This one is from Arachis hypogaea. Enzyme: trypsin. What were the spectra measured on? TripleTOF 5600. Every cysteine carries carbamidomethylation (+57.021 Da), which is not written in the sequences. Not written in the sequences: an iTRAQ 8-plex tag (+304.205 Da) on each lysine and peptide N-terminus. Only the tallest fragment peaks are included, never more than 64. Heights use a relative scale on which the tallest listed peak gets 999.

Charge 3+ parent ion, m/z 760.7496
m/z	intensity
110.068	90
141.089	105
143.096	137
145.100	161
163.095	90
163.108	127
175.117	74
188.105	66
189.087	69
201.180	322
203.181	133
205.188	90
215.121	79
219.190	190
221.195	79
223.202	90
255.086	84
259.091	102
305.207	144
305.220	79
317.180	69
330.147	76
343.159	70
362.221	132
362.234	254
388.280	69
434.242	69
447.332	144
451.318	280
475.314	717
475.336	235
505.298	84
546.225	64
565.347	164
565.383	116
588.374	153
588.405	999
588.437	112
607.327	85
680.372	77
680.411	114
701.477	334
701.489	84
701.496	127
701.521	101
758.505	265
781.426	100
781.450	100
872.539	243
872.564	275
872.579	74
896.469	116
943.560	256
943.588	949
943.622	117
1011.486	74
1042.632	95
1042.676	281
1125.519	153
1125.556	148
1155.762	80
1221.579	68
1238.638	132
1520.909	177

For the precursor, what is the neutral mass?
Mass (neutral) 2279.227 Da, computed as (m/z − 1.00728) × 3.

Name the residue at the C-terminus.
Lysine, written K.

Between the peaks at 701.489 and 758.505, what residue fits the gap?
A difference of 57.016 is observed; it matches glycine (G), residue mass 57.021.

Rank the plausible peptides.
GILIGNAVINDDTDNK
Chance of being right: 0.99

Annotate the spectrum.
343.159 is int(IND), 362.234 is b1, 451.318 is y1, 475.314 is b2, 588.405 is b3, 701.489 is b4, 758.505 is b5, 781.426 is y4, 872.539 is b6, 896.469 is y5, 943.588 is b7, 1011.486 is y6, 1042.676 is b8, 1125.519 is y7, 1155.762 is b9, 1221.579 is y8-NH3, 1238.638 is y8

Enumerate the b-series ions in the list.
b1, b2, b3, b4, b5, b6, b7, b8 and b9.